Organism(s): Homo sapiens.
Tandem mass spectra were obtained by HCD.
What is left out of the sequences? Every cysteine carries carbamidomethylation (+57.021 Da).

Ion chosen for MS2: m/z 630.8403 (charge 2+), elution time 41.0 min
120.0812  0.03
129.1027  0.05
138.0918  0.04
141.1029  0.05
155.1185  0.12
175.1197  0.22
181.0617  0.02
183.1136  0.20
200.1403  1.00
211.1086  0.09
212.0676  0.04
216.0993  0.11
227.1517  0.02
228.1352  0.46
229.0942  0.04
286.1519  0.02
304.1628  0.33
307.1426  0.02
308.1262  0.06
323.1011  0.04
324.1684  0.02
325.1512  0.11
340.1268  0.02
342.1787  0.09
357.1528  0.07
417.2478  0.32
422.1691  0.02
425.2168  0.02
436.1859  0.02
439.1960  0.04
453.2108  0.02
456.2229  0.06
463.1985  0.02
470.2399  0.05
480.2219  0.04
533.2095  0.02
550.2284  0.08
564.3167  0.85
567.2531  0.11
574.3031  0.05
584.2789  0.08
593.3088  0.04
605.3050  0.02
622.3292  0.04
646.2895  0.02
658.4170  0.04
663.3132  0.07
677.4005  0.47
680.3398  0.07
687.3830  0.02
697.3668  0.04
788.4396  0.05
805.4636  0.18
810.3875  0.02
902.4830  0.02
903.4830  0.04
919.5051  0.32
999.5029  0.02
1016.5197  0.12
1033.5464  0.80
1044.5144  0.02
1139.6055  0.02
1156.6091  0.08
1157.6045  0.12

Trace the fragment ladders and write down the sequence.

The precursor sits at m/z 630.8403 with charge 2+, so the neutral mass is 1259.666 Da.

In the y series, reading runs from the C-terminus and begins at water plus a proton (19.018):
y1 175.1197: +156.1019 = R
y2 304.1628: +129.0431 = E
y3 417.2478: +113.0850 = L/I
y4 564.3167: +147.0689 = F
y5 677.4005: +113.0838 = L/I
y6 805.4636: +128.0631 = Q
y7 919.5051: +114.0415 = N
y8 1033.5464: +114.0413 = N
MH+ exceeds the last y ion by 227.13, corresponding to possibly A + R, or L/I + N, or Q + V

Reading the b ions from the N-terminus, with a proton (1.007) as the start:
b2 228.1352: +227.1279 = possibly A + R, or L/I + N, or Q + V
b3 342.1787: +114.0435 = N
b4 456.2229: +114.0442 = N
b5 584.2789: +128.0560 = Q
b6 697.3668: +113.0879 = L/I

That gives {227.1279}NNQLFLER; these steps do not settle the rest. Any L could be I.

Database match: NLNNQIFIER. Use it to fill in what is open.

Gap 227.1279 -> NL (227.127)
Calculated mass 1259.662 Da; observed 1259.666 Da.

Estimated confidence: 0.99
Fragment assignments:
- 120.0812: F immonium
- 175.1197: y1
- 200.1403: a2
- 211.1086: b2-NH3
- 228.1352: b2
- 229.0942: int(NN)
- 286.1519: y2-H2O
- 304.1628: y2
- 324.1684: b3-H2O
- 325.1512: b3-NH3
- 342.1787: b3
- 357.1528: int(NNQ)
- 417.2478: y3
- 439.1960: b4-NH3
- 456.2229: b4
- 470.2399: int(LNNQ)
- 564.3167: y4
- 567.2531: b5-NH3
- 584.2789: b5
- 622.3292: prec-NH3²⁺
- 677.4005: y5
- 680.3398: b6-NH3
- 697.3668: b6
- 788.4396: y6-NH3
- 805.4636: y6
- 902.4830: y7-NH3
- 919.5051: y7
- 1016.5197: y8-NH3
- 1033.5464: y8